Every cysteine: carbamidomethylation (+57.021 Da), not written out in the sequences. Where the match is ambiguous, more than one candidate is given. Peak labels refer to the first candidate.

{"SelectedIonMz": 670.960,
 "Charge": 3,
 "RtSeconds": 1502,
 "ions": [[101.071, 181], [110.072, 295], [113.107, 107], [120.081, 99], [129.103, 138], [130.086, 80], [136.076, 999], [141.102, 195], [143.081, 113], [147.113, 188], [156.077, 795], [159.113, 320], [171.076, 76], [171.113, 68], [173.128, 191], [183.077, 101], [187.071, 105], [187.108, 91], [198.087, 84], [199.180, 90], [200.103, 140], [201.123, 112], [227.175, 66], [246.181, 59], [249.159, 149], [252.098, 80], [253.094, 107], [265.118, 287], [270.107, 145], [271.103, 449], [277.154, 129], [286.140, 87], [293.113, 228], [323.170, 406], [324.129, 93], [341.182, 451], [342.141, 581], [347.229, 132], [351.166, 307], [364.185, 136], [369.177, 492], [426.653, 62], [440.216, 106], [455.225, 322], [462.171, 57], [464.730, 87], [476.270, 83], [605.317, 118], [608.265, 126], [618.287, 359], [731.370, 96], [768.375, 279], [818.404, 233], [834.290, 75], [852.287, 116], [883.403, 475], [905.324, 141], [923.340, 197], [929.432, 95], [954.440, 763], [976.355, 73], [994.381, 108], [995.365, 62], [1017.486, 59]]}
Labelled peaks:
imm Y 136.08
y1 156.08
y3 342.14
y2 271.10
y5 618.29
y4 455.23
imm H 110.07
a2 265.12
y7 818.40
b2 293.11
b10 923.34
internal SL-CO 173.13
imm Q 101.07
internal LY-CO 249.16
b10-H2O 905.32
internal AQ 200.10
internal SLY 364.19
internal LY 277.15
internal AA 143.08
internal SL 201.12
b11 994.38
y2-H2O 253.09
internal EG 187.07
y6 731.37
y8-NH3 929.43
y3-H2O 324.13
y8-H2O(2+) 464.73
b9-H2O 834.29
b11-H2O 976.36
Peptide candidates:
#1 YEGSGEDGGAAAQSLYIAN[+0.9840]H (0.99)
Theoretical neutral mass: 2009.8603 Da | Matched intensity: 53% | Cleavages seen: 10 of 19 | Species: Homo sapiens

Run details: Biological source: Homo sapiens. Sample details: run type: fraction series; material: post-mortem brain tissue; clinical group: dementia; fraction: ERLIC fraction 15. The method of fragmentation was HCD.